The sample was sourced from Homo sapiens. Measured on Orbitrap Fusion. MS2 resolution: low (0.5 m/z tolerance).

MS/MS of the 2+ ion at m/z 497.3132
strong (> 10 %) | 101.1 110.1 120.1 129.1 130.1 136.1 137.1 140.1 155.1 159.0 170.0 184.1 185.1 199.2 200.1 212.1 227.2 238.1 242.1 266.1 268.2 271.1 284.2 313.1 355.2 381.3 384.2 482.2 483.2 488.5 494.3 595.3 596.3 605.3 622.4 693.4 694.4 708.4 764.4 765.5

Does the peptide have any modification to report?
Yes, this peptide carries a heavy SILAC label on K9.

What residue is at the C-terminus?
Residue: lysine (K).

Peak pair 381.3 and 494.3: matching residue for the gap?
With a residue mass of 113.1, leucine or isoleucine (L/I) matches the gap of 113.0.

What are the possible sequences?
QTAAQLILK(+8) (prob. 99%)

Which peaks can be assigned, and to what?
155.1 -> y1, 268.2 -> y2, 381.3 -> y3, 494.3 -> y4, 622.4 -> y5, 693.4 -> y6, 764.4 -> y7, 137.1 -> y1-18, 605.3 -> y5-17, 212.1 -> b2-18, 284.2 -> b3-17, 482.2 -> b5-18, 595.3 -> b6-18, 708.4 -> b7-18, 101.1 -> a1, 488.5 -> precursor-18^2+, 694.4 -> y6 M+1

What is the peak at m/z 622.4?
At m/z 622.4: y5, corresponding to the last 5 residues (QLILK), charge 1+.

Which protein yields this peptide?
Core histone macro-H2A.1 (MACROH2A1, O75367), residues 321 to 329.

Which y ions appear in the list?
y1, y2, y3, y4, y5, y6 and y7.